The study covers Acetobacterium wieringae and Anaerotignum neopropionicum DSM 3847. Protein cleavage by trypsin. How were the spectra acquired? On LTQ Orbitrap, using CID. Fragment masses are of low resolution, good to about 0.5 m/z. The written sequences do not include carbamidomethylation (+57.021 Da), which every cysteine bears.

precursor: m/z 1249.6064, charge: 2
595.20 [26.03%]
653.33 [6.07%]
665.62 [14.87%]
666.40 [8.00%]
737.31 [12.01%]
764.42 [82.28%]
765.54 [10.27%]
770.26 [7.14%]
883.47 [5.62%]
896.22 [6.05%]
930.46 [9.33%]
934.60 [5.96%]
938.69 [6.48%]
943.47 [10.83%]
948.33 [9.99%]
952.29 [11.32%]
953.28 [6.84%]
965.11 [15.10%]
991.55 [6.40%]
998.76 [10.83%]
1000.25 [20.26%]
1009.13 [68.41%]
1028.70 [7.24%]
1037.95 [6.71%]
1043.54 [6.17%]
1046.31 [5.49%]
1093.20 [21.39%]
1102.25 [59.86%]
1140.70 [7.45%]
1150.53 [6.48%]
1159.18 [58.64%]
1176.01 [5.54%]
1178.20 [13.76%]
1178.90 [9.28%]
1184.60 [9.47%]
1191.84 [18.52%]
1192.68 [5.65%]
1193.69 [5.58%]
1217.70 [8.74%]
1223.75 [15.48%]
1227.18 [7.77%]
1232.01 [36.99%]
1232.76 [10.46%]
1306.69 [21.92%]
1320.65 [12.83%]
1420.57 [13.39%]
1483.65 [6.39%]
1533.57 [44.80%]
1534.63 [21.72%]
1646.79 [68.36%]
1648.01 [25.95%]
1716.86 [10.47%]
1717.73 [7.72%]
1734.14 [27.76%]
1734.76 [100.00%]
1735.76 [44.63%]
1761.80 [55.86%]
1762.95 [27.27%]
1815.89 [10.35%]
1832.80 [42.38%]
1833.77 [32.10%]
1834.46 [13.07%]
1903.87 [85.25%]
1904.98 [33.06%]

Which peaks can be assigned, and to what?
mz,ion
595.20,y5
737.31,y7
1320.65,y12
1734.76,y16
764.42,b7
1306.69,b12
1420.57,b13
1533.57,b14
1646.79,b15
1761.80,b16
1832.80,b17
1903.87,b18
1009.13,b19^2
1102.25,b21^2
1159.18,b22^2
930.46,b9-H2O
1150.53,a11
948.33,b9 or y9-NH3
1815.89,b17-NH3 or y17-H2O
765.54,b7 13C
1534.63,b14 13C
1735.76,y16 13C
1762.95,b16 13C
1904.98,b18 13C

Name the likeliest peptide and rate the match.
LLHEGDVPSTEQNLLDAALGENY (99%)

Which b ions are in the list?
b7, b12, b13, b14, b15, b16, b17, b18, b19, b21 and b22.

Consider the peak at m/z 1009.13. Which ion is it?
m/z 1009.13 is assigned as b19^2, that is, the first 19 residues (LLHEGDVPSTEQNLLDAAL), charge 2+.